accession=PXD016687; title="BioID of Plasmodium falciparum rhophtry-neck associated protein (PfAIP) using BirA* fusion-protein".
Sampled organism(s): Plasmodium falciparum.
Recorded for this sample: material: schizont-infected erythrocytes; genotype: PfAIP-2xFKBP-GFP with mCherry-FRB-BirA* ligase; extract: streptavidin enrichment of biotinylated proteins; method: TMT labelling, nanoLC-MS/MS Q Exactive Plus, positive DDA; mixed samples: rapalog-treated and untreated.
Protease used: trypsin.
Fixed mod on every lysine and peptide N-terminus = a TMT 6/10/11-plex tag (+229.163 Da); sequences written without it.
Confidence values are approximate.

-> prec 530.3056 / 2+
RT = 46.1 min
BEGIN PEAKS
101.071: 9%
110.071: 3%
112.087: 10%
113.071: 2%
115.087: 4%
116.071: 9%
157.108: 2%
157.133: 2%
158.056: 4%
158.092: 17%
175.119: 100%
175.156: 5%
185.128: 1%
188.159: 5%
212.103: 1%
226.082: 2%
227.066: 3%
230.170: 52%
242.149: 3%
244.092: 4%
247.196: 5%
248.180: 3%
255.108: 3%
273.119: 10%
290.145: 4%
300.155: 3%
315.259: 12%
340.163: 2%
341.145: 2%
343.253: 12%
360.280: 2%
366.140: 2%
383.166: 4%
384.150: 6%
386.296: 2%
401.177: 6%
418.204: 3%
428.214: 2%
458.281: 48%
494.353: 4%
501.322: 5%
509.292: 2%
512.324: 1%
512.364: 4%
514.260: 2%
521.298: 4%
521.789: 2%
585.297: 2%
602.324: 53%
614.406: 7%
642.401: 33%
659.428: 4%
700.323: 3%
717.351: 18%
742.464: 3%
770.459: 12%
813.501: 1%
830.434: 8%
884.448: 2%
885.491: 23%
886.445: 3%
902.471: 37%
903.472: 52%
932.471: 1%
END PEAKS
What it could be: {"IDALQDR": "probable, 90%"}
Modified residues: only the fixed ones | Theoretical neutral mass: 1058.5923 Da | Precursor mass error: +4.1 ppm | Intensity explained: 71% | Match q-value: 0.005 | Protein match: Importin subunit alpha (Q7KAV0) | Residues: 488-494 | Species: Plasmodium falciparum | Order not shown by the fragments: A3-L4
Assignments: 175.12 y1 | 290.15 y2 | 418.20 y3 | 602.32 y5 | 717.35 y6 | 343.25 b1 | 458.28 b2 | 642.40 b4 | 770.46 b5 | 885.49 b6 | 157.11 y1-H2O | 158.09 y1-NH3 | 273.12 y2-NH3 | 401.18 y3-NH3 | 514.26 y4-NH3 | 585.30 y5-NH3 | 700.32 y6-NH3 | 315.26 a1 | 501.32 a3 | 614.41 a4 | 742.46 a5 | 521.30 precursor-H2O^2 | 521.79 precursor-NH3^2 | 157.13 internal AL-CO | 185.13 internal AL | 242.15 internal LQ | 244.09 internal QD | 300.16 internal DAL | 428.21 internal DALQ | 101.07 immonium Q | 112.09 immonium R-NH3 | 230.17 tag ion